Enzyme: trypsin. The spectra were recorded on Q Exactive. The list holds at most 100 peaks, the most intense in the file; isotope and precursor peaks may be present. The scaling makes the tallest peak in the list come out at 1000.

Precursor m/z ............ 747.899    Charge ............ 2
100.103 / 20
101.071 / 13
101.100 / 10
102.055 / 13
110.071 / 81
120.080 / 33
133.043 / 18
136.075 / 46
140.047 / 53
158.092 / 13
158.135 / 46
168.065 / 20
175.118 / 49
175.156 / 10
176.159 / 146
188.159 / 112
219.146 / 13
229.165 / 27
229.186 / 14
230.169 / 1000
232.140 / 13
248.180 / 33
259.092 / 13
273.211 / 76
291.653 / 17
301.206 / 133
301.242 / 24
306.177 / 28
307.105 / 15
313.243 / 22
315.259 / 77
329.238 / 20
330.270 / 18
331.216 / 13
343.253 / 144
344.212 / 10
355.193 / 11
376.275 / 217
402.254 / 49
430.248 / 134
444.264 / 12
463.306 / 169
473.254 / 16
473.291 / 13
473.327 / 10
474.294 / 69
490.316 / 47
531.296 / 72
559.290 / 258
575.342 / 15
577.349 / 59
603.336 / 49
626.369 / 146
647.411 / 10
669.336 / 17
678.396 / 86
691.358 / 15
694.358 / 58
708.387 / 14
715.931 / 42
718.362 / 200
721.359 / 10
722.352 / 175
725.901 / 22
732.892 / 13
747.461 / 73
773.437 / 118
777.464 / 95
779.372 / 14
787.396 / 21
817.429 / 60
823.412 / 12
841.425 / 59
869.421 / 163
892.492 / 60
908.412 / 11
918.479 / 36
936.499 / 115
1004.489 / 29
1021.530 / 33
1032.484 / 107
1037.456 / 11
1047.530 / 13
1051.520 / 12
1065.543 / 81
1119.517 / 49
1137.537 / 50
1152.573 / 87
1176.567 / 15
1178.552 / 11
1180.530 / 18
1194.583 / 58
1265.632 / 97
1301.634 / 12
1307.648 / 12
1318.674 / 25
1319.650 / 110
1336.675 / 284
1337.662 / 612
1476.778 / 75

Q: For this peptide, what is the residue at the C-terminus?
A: K, lysine.

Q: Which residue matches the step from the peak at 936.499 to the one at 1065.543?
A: Here the gap is 129.044, a match for glutamate (E) with its residue mass of 129.043.

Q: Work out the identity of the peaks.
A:
- 376.275: y1 +K(tmt)
- 463.306: y2 +S
- 626.369: y3 +Y
- 773.437: y4 +F
- 936.499: y5 +Y
- 1065.543: y6 +E
- 1194.583: y7 +E
- 301.206: b1 +(tmt)-A
- 430.248: b2 +E
- 559.290: b3 +E
- 722.352: b4 +Y
- 869.421: b5 +F
- 1032.484: b6 +Y
- 1119.517: b7 +S
- 1047.530: y6-H2O
- 1176.567: y7-H2O
- 273.211: a1
- 402.254: a2
- 531.296: a3
- 694.358: a4
- 841.425: a5
- 1004.489: a6
- 102.055: imm. E
- 120.080: imm. F
- 136.075: imm. Y
- 230.169: intact tag

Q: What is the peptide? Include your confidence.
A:
1. (tmt)-AEEYFYSK(tmt) (firm, 99%)

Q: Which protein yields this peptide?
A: Endophilin-B1 (NEMVEDRAFT_v1g169360, A7SDK8), residues 75 to 82.

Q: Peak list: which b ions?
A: b1, b2, b3, b4, b5, b6 and b7.

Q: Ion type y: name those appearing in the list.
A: y1, y2, y3, y4, y5, y6 and y7.

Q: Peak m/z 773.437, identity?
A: Ion: y4. m/z: 773.437. Corresponds to the last 4 residues (FYSK), charge 1+.